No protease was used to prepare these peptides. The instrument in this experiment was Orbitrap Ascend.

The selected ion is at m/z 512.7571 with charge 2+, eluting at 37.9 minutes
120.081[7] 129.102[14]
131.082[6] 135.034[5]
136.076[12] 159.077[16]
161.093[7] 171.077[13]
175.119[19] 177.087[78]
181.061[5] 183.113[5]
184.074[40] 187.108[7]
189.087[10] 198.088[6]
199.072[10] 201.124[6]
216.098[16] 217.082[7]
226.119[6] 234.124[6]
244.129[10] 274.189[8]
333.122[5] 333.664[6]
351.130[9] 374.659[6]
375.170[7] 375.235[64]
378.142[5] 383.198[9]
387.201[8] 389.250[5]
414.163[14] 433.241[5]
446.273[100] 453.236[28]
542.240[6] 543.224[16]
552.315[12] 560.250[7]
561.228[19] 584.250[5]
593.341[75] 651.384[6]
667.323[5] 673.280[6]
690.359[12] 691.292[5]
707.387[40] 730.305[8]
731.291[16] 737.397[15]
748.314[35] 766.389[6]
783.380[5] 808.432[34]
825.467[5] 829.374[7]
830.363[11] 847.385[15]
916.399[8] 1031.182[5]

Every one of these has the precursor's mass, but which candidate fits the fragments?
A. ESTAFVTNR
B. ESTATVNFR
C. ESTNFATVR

C
The b and y ion matches total 4 for A, 4 for B and 8 for C.

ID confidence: high, 99%
Interpreted peaks: 175.12 is y1 +R, 274.19 is y2 +V, 375.24 is y3 +T, 446.27 is y4 +A, 593.34 is y5 +F, 707.39 is y6 +N, 808.43 is y7 +T, 217.08 is b2 +ES, 690.36 is y6-NH3, 199.07 is b2-H2O, 414.16 is b4-H2O, 561.23 is b5-H2O, 189.09 is a2, 183.11 is int TV-H2O, 198.09 is int TN-H2O, 201.12 is int TV, 216.10 is int TN, 120.08 is Imm-F